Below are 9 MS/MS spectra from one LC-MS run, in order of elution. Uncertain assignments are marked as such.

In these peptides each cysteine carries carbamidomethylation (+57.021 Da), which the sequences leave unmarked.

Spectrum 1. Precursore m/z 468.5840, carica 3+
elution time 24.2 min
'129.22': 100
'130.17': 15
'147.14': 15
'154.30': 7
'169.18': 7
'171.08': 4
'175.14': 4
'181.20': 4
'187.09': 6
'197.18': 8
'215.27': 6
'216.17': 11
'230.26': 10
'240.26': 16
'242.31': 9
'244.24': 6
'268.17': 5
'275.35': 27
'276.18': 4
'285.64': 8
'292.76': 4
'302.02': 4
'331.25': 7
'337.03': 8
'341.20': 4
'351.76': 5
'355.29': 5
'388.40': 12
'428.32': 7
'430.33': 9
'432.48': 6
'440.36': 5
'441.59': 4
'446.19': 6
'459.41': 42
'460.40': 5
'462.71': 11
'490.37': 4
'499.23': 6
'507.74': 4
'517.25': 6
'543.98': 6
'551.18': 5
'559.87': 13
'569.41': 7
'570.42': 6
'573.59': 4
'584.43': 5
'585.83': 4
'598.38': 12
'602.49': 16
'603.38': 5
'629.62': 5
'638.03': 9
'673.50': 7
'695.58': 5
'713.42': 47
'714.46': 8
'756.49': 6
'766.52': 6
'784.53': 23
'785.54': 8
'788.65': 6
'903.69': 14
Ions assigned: 147.14 -> y1+ | 388.40 -> y7++ | 129.22 -> y1-H2O+ | 242.31 -> y2-H2O+ | 240.26 -> b3-H2O+ | 230.26 -> a3+ | 462.71 -> precursor-H2O+++
Peptide call: ASVGVQSLDDATLK
Confidence: unlikely

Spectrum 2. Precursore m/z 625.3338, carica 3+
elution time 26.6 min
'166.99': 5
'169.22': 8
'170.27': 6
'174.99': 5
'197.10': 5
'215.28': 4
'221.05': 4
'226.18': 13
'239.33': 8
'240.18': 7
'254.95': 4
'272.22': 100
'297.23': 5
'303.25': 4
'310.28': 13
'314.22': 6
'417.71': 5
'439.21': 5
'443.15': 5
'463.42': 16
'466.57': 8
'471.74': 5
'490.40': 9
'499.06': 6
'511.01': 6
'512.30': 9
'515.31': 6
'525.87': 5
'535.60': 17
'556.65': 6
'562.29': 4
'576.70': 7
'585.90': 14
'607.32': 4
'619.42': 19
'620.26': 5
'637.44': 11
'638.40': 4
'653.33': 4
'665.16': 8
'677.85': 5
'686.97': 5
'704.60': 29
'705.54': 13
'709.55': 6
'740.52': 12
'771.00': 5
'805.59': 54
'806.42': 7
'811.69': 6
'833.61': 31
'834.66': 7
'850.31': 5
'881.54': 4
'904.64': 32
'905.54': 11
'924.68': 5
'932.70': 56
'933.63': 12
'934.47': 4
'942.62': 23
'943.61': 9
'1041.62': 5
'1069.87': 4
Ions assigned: 272.22 -> y2+ | 704.60 -> y6+ | 805.59 -> y7+ | 942.62 -> y8+ | 1041.62 -> y9+ | 637.44 -> b6+ | 833.61 -> b8+ | 932.70 -> b9+ | 1069.87 -> b10+ | 535.60 -> b10++ | 585.90 -> b11++ | 686.97 -> b13++ | 310.28 -> b6-H2O++ | 619.42 -> y11++ or b6-H2O+ | 638.40 -> b6+ 13C | 705.54 -> y6+ 13C | 806.42 -> y7+ 13C | 834.66 -> b8+ 13C | 933.63 -> b9+ 13C | 943.61 -> y8+ 13C
Peptide call: GRPQPTPVVHTTTTEPR
Confidence: confident

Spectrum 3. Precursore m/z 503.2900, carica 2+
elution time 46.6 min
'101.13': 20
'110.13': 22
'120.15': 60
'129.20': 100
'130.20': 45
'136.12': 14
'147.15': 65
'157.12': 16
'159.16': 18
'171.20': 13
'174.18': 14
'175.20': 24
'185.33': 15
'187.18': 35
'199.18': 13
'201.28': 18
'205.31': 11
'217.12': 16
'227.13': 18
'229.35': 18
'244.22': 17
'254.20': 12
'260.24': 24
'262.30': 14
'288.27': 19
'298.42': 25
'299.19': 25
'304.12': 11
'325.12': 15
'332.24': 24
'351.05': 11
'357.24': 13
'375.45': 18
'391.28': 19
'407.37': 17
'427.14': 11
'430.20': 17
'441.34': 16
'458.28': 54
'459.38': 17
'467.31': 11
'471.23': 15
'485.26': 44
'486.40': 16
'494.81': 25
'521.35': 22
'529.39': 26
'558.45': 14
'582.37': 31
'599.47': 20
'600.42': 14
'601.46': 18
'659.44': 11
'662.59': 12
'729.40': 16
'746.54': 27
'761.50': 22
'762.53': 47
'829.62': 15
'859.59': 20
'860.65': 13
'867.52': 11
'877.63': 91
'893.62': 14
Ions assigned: -
Peptide call: unassigned

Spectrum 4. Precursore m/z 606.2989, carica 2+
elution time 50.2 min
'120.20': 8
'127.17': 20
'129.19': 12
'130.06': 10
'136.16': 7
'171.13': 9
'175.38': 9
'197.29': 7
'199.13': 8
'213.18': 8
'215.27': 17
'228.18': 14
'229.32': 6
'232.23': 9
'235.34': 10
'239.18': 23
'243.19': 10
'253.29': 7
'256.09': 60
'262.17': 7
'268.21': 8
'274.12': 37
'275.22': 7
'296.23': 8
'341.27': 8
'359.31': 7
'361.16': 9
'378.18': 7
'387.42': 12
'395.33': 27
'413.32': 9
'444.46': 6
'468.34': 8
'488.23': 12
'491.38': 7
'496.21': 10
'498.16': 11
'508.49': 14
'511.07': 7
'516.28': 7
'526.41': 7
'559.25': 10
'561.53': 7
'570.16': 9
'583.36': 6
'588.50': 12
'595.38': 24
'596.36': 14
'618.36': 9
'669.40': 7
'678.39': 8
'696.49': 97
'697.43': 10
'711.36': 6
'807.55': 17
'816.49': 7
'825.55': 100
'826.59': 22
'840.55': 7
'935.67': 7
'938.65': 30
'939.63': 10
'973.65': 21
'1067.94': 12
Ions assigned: 175.38 -> y1+ | 232.23 -> y2+ | 395.33 -> y3+ | 508.49 -> y4+ | 595.38 -> y5+ | 696.49 -> y6+ | 825.55 -> y7+ | 413.32 -> y7++ | 938.65 -> y8+ | 274.12 -> b3+ | 387.42 -> b4+ | 516.28 -> b5+ | 215.27 -> y2-NH3+ | 378.18 -> y3-NH3+ | 491.38 -> y4-NH3+ | 678.39 -> y6-H2O+ | 807.55 -> y7-H2O+ | 127.17 -> b2-H2O+ | 256.09 -> b3-H2O+ | 359.31 -> a4+ | 136.16 -> immonium Y | 697.43 -> y6+ 13C | 826.59 -> y7+ 13C | 939.63 -> y8+ 13C
Peptide call: GSEIETSIYGR
Confidence: confident

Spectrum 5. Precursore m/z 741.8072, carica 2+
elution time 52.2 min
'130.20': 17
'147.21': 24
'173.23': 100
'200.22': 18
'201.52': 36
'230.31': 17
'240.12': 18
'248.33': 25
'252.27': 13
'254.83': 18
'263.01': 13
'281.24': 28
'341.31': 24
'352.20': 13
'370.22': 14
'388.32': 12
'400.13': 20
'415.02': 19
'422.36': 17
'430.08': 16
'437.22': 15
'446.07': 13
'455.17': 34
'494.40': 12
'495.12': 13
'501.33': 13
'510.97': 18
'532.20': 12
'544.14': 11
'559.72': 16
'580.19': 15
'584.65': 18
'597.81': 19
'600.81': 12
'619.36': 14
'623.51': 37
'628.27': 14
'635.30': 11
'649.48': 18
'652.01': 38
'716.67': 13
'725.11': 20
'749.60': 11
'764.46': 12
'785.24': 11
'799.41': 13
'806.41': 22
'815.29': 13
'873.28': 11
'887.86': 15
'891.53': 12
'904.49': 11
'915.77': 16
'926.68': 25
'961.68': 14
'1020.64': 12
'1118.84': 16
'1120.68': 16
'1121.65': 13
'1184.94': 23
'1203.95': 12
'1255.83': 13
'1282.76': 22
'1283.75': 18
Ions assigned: 147.21 -> y1+ | 248.33 -> y2+ | 494.40 -> y4+ | 623.51 -> y5+ | 1020.64 -> y8+ | 510.97 -> y8++ | 584.65 -> y9++ | 1282.76 -> y10+ | 130.20 -> y1-NH3+ | 230.31 -> y2-H2O+ | 173.23 -> a2+ | 891.53 -> y7+ or b8-H3PO4+
Peptide call: TVDM[+15.9949]ES[+79.9663]TEVFTK
Confidence: likely
Not ruled out: TVDM[+15.9949]EST[+79.9663]EVFTK (unlikely)
Same sequence; the site is what is uncertain.

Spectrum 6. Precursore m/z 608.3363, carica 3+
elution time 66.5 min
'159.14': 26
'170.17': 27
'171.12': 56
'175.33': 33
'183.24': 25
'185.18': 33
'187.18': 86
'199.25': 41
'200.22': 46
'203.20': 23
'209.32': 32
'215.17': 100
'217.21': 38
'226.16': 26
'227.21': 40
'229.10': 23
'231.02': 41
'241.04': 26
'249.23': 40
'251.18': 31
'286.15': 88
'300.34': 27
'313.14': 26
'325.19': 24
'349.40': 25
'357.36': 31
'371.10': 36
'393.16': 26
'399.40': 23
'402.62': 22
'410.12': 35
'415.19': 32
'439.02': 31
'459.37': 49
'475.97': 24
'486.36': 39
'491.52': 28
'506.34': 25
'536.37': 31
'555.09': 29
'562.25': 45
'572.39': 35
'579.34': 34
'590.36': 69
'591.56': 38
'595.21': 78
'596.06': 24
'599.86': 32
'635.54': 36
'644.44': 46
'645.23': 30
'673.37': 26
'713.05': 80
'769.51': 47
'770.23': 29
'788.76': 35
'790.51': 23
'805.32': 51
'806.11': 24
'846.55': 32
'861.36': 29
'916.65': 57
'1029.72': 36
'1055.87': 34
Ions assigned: 175.33 -> y1+ | 595.21 -> y10++ | 713.05 -> y12++ | 475.97 -> y12+++ | 769.51 -> y13++ | 805.32 -> y14++ | 215.17 -> b2+ | 286.15 -> b3+ | 399.40 -> b4+ | 187.18 -> a2+ | 536.37 -> y4+ or b5+ | 644.44 -> y11++ or b12++
Peptide call: DVALHVAAERPQFLTR
Confidence: confident

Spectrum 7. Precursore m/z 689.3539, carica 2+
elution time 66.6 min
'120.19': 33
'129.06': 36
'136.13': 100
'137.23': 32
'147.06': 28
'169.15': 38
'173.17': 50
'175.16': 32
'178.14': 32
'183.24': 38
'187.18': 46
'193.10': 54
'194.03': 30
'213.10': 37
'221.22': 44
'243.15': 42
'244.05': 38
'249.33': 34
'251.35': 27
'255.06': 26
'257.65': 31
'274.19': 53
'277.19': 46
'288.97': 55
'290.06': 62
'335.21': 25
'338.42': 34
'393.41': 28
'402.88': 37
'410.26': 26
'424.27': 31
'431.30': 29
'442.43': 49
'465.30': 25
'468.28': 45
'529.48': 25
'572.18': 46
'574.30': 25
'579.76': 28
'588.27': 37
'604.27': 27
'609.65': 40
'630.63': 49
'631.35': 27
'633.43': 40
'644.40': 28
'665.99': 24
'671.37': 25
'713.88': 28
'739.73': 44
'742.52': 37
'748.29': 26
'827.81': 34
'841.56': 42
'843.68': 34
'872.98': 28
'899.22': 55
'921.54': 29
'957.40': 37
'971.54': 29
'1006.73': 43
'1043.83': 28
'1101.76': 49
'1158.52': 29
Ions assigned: 175.16 -> y1+ | 274.19 -> y2+ | 630.63 -> y6+ | 843.68 -> y8+ | 1101.76 -> y10+ | 277.19 -> b2+ | 748.29 -> b6+ | 631.35 -> b5-H2O+ | 971.54 -> b9-H2O+ | 249.33 -> a2+
Peptide call: YLEENVGALDVR
Confidence: probable

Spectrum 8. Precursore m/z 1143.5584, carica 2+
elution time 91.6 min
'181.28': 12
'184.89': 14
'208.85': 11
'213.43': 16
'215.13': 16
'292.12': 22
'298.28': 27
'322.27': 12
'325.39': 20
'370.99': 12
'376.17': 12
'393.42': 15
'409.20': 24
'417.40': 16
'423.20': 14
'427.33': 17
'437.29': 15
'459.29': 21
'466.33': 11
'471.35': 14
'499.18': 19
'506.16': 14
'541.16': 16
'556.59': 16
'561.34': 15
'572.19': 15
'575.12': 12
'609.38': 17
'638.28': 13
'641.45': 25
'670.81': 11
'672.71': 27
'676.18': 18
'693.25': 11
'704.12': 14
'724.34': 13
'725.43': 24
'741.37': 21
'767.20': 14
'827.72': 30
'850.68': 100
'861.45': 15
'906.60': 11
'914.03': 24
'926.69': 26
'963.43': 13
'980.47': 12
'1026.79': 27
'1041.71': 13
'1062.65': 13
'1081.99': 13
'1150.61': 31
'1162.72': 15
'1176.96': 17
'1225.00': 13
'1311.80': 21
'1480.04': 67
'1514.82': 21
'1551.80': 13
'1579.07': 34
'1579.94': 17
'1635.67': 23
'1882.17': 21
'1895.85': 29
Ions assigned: 609.38 -> y5+ | 850.68 -> y8+ | 1480.04 -> y14+ | 1579.07 -> y15+ | 292.12 -> b2+ | 393.42 -> b3+ | 466.33 -> a4+ | 1579.94 -> y15+ 13C
Peptide call: YQTTTIVNTDDAIPGSGMFVR
Confidence: probable

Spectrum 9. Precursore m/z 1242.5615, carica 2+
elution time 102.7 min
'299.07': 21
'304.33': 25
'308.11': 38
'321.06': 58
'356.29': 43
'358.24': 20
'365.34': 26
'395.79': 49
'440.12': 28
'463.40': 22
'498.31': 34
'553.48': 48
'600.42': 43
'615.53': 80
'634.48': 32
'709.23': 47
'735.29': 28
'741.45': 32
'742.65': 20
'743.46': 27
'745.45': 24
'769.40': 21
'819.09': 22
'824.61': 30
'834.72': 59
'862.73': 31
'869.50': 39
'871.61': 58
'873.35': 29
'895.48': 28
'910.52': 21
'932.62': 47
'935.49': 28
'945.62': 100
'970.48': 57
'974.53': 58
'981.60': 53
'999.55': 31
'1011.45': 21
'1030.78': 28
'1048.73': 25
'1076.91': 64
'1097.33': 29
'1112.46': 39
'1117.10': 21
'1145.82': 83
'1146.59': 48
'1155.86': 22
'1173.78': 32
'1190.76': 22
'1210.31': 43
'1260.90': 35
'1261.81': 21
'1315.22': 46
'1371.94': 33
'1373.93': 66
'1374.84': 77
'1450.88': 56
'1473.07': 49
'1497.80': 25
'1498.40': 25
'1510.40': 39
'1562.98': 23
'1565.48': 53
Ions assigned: -
Peptide call: no confident match

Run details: Digestion enzyme: trypsin. The fragmentation method was HCD. MS2 resolution: low (0.5 m/z tolerance).